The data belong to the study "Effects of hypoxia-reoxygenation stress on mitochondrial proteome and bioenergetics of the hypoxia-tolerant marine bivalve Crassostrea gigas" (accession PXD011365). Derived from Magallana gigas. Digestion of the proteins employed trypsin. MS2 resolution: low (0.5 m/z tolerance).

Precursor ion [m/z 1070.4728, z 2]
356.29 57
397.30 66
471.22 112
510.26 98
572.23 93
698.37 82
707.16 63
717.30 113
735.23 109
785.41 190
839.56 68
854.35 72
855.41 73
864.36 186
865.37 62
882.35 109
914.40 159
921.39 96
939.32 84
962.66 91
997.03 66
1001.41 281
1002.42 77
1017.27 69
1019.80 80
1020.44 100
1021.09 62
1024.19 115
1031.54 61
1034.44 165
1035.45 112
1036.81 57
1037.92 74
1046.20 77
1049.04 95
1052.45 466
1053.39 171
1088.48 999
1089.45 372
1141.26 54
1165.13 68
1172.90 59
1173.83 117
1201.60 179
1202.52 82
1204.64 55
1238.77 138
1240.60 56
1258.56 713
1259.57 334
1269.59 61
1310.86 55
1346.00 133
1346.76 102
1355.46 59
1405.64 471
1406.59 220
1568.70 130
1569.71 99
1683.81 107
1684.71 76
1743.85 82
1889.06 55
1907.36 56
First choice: TPEEDYFGISSESGMLYSK (0.99)
Elemental formula: C94H138N20O35S; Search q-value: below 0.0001; Observed mass: 2138.931 Da
Peak annotations:
397.30: y3
510.26: y4
698.37: y6
785.41: y7
914.40: y8
1001.41: y9
1088.48: y10
1201.60: y11
1258.56: y12
1405.64: y13
1568.70: y14
1683.81: y15
1020.44: y18(2+)
572.23: b5
735.23: b6
882.35: b7
939.32: b8
1052.45: b9
1355.46: b12
1743.85: b16
1240.60: y12-H2O
717.30: b6-H2O
864.36: b7-H2O
921.39: b8-H2O
1034.44: b9-H2O
707.16: a6
854.35: a7
865.37: b7-H2O isotope
1002.42: y9 isotope
1035.45: b9-H2O isotope
1053.39: b9 isotope
1089.45: y10 isotope
1202.52: y11 isotope
1259.57: y12 isotope
1406.59: y13 isotope
1569.71: y14 isotope
1684.71: y15 isotope